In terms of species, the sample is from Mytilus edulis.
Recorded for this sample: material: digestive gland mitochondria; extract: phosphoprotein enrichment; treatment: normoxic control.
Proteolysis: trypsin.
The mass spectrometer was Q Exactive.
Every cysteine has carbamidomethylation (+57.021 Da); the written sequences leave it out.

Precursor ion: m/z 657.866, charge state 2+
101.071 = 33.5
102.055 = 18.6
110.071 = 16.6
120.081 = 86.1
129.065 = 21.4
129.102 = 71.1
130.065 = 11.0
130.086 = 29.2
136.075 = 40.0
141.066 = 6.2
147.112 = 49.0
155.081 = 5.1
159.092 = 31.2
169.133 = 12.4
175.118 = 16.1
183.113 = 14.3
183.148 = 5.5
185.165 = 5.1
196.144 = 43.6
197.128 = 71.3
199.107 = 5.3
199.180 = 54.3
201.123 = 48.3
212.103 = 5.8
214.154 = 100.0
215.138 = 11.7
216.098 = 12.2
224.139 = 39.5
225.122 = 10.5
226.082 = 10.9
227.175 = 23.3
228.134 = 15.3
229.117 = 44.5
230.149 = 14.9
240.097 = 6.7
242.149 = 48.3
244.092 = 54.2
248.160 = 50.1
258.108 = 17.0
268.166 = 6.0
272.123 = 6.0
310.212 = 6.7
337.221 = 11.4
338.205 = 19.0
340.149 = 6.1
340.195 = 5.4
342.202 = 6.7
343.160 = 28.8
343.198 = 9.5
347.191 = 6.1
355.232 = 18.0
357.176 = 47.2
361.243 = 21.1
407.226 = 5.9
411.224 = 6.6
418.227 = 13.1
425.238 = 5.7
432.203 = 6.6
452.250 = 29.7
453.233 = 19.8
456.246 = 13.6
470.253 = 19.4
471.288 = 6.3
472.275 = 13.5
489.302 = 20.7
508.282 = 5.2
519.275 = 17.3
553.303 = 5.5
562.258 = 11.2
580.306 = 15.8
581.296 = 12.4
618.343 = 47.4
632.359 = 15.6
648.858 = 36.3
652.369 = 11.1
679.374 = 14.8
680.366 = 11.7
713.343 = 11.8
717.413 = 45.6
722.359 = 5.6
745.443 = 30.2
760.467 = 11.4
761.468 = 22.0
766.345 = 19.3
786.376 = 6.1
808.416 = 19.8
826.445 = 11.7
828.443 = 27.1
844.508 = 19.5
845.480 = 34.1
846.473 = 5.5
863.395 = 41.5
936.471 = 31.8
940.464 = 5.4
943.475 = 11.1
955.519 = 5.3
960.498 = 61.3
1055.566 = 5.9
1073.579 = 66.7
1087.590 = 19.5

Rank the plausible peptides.
QLLDQVEQITK, 99%

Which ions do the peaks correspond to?
| m/z | ion |
|---|---|
| 214.154 | a2 |
| 197.128 | internal IT-H2O |
| 129.102 | y1-H2O |
| 1073.579 | y9 |
| 960.498 | y8 |
| 199.180 | internal LL-CO |
| 244.092 | internal DQ |
| 248.160 | y2 |
| 147.112 | y1 |
| 201.123 | internal LD-CO |
| 242.149 | b2 |
| 618.343 | y5 |
| 357.176 | internal LDQ |
| 717.413 | y6 |
| 229.117 | internal LD |
| 224.139 | b2-H2O |
| 648.858 | p-H2O(2+) |
| 101.071 | a1 |
| 936.471 | b8-H2O |
| 452.250 | b4-H2O |
| 130.086 | y1-NH3 |
| 343.160 | internal DQV |
| 828.443 | y7-NH3 |
| 227.175 | internal LL |
| 361.243 | y3 |
| 489.302 | y4 |
| 453.233 | b4-NH3 |
| 808.416 | b7-H2O |
| 338.205 | b3-NH3 |
| 102.055 | E immonium |
| 355.232 | b3 |
| 258.108 | internal EQ |
| 580.306 | b5-H2O |
| 228.134 | internal QV |
| 230.149 | y2-H2O |
| 679.374 | b6-H2O |
| 456.246 | internal LDQV |
| 472.275 | y4-NH3 |
| 581.296 | b5-NH3 |
| 216.098 | internal DQ-CO |
| 215.138 | internal IT |
| 680.366 | b6-NH3 |
| 337.221 | b3-H2O |
| 943.475 | y8-NH3 |
| 225.122 | b2-NH3 |
| 343.198 | internal QIT |
| 342.202 | internal LLD |
| 240.097 | internal EQ-H2O |
| 471.288 | y4-H2O |
| 1055.566 | y9-H2O |